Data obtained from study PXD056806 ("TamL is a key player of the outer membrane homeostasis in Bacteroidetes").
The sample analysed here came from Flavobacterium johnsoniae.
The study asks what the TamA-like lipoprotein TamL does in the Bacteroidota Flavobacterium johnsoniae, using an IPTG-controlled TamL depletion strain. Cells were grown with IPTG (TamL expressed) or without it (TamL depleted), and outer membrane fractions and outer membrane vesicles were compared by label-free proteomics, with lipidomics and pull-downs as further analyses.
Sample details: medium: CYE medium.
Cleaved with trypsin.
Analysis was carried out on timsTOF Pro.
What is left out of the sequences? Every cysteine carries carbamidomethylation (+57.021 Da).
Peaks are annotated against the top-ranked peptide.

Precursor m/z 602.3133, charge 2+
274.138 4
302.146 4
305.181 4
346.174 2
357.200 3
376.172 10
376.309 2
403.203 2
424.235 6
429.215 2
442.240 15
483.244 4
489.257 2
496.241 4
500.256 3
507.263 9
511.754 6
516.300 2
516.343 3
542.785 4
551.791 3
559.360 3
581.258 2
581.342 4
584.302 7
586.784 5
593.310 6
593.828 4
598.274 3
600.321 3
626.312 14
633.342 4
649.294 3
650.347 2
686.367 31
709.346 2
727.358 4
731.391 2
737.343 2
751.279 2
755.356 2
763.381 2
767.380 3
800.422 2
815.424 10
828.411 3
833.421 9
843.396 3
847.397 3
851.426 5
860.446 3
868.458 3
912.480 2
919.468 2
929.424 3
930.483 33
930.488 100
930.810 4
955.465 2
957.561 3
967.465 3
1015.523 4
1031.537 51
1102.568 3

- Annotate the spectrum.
  305.181 = y3; 442.240 = y4; 686.367 = y6; 833.421 = y7; 930.488 = y8; 1031.537 = y9; 1102.568 = y10; 551.791 = y10++; 274.138 = b3; 649.294 = b6; 424.235 = y4-H2O; 815.424 = y7-H2O; 912.480 = y8-H2O; 507.263 = y9-H2O++; 542.785 = y10-H2O++; 500.256 = b5-H2O; 593.310 = parent-H2O++; 346.174 = internal TPF; 626.312 = internal PFMIH; 727.358 = internal PFMIHT

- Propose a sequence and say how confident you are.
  {"TATPFMIHTGK": "99%"}

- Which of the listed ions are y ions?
  y3, y4, y6, y7, y8, y9 and y10.

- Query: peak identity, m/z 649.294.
  The peak at m/z 649.294 belongs to b6, i.e. the first 6 residues (TATPFM), charge 1+.

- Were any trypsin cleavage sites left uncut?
  The peptide contains none.